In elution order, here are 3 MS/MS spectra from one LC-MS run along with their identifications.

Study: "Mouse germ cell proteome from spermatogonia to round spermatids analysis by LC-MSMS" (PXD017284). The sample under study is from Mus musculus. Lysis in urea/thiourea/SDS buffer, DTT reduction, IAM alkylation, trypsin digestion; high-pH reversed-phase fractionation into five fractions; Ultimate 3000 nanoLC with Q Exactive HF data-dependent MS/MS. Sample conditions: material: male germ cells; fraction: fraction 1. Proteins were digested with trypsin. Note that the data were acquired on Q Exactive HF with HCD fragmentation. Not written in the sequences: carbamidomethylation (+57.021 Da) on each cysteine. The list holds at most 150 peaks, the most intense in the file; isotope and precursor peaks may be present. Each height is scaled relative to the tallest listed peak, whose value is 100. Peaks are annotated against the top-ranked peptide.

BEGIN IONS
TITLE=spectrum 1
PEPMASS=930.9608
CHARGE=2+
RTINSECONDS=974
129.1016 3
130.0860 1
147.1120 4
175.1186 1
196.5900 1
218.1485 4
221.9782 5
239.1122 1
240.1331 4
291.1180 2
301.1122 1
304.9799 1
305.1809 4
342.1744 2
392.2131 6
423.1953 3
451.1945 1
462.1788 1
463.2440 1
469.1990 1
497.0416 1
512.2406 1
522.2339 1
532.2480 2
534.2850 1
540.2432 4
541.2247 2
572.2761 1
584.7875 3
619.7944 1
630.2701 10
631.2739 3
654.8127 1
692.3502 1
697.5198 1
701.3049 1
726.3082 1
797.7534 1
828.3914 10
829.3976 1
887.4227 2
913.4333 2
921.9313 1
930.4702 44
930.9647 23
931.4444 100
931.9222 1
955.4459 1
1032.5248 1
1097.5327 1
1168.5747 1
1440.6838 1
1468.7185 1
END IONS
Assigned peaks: y1+ +K 147.1120 | y2+ +A 218.1485 | y3+ +S 305.1809 | y4+ +S 392.2131 | y5+ +A 463.2440 | y6+ +A 534.2850 | y8+ +SA 692.3502 | y12+ 1032.5248 | b5+ 572.2761 | b8+ +GAQ 828.3914 | b11+ +PTA 1097.5327 | b12+ +A 1168.5747 | b12++ 584.7875 | b16+ 1468.7185 | y1-H2O+ 129.1016 | y1-NH3+ 130.0860 | b13-NH3++ 619.7944 | b14-H2O++ 654.8127 | b8+ M+1 829.3976
Top hit: REQASGAQPTAASAAASSAK via the M+1 peak (confidence 0.99)
Molecular formula: C74H126N26O30
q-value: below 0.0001
Neutral mass: 1859.907 Da (M+1 peak)

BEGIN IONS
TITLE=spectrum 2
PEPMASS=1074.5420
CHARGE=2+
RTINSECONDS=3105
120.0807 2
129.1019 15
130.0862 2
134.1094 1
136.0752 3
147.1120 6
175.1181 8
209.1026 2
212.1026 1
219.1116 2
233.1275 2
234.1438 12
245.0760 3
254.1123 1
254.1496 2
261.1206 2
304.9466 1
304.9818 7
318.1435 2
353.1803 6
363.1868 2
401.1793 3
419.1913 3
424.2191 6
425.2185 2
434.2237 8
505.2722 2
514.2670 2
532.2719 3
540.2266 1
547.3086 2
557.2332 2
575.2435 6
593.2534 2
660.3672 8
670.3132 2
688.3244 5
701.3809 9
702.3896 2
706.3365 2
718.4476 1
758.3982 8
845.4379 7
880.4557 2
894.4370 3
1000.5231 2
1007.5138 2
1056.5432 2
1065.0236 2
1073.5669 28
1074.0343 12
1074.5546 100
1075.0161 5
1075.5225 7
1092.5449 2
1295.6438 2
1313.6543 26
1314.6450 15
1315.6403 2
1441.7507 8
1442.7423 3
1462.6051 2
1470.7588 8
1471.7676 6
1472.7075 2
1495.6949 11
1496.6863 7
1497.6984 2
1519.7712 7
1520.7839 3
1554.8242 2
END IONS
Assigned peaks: y1+ +K 147.1120 | y2+ +S 234.1438 | y3+ +E 363.1868 | y4+ +A 434.2237 | y5+ +L 547.3086 | y7+ +PG 701.3809 | y8+ +G 758.3982 | y9+ +S 845.4379 | y13+ 1313.6543 | y14+ +K 1441.7507 | y15+ +L 1554.8242 | b6+ 593.2534 | b7+ +L 706.3365 | y1-H2O+ 129.1019 | y1-NH3+ 130.0862 | y13-H2O+ 1295.6438 | b3-H2O+ 254.1123 | b6-H2O+ 575.2435 | b7-H2O+ 688.3244 | parent-H2O++ 1065.0236 | int. GPG 212.1026 | int. PY-CO 233.1275 | int. PY 261.1206 | int. PYG 318.1435 | int. PYGT 419.1913 | int. PYGTL 532.2719 | int. PYGTLK 660.3672 | Imm-Y 136.0752 | y7+ M+1 702.3896 | y14+ M+1 1442.7423
Top hit: SSPYGTLKPEEISGPGLAESK via the M+1 peak (confidence 0.99)
Molecular formula: C94H151N23O34
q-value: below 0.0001
Neutral mass: 2147.069 Da (M+1 peak)

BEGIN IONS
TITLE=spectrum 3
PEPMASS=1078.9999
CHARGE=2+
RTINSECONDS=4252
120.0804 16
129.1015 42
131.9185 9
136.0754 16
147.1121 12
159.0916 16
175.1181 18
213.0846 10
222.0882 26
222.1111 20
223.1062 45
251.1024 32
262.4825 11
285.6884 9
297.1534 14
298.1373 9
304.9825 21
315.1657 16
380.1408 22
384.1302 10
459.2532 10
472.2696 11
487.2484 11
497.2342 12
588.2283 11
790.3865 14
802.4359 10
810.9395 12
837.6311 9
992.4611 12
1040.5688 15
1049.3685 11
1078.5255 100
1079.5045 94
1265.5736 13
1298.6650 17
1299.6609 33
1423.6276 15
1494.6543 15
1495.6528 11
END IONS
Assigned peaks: y1+ +K 147.1121 | y7+ 790.3865 | y9+ +AM 992.4611 | y11+ +WS 1265.5736 | y14+ +ASA 1494.6543 | b3+ +DKA 315.1657 | b14+ 1423.6276 | y1-H2O+ 129.1015 | y4-NH3+ 459.2532 | b3-H2O+ 297.1534 | b3-NH3+ 298.1373 | b5-H2O+ 497.2342 | Imm-F 120.0804 | Imm-W 159.0916 | y14+ M+1 1495.6528
Top hit: DKAEAFASAWSAMGQETVEK via the M+1 peak (confidence 0.90)
Molecular formula: C93H142N24O33S
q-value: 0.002
Neutral mass: 2155.985 Da (M+1 peak)